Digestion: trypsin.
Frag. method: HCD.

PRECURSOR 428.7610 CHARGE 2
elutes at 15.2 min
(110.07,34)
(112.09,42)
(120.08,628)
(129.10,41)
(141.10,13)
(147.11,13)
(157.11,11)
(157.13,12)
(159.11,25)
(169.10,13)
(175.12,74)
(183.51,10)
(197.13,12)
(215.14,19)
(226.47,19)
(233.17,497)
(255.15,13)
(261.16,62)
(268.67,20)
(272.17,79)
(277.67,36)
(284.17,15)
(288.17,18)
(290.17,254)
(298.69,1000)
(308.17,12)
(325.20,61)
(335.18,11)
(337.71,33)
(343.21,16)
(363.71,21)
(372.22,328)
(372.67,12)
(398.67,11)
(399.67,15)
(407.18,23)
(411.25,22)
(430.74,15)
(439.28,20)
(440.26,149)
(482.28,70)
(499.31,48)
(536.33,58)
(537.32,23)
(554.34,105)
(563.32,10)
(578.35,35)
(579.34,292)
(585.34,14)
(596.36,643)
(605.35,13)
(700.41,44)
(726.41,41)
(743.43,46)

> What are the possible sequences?
#1 LFPARPR [98%]

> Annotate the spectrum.
- 112.09: imm. R-NH3
- 120.08: imm. F
- 141.10: int PA-CO
- 157.11: y1-H2O
- 169.10: int PA
- 175.12: y1
- 233.17: a2
- 255.15: y2-NH3
- 261.16: b2
- 272.17: y2
- 284.17: b5-H2O 2+
- 290.17: y5-NH3 2+
- 298.69: y5 2+
- 325.20: int PAR
- 363.71: y6-NH3 2+
- 372.22: y6 2+
- 411.25: y3-NH3
- 482.28: y4-NH3
- 499.31: y4
- 579.34: y5-NH3
- 596.36: y5
- 726.41: y6-NH3
- 743.43: y6

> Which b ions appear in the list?
b2.

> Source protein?
40S ribosomal protein S15 (CFC21_074055, A0A9R1HP88), residues 44 to 50.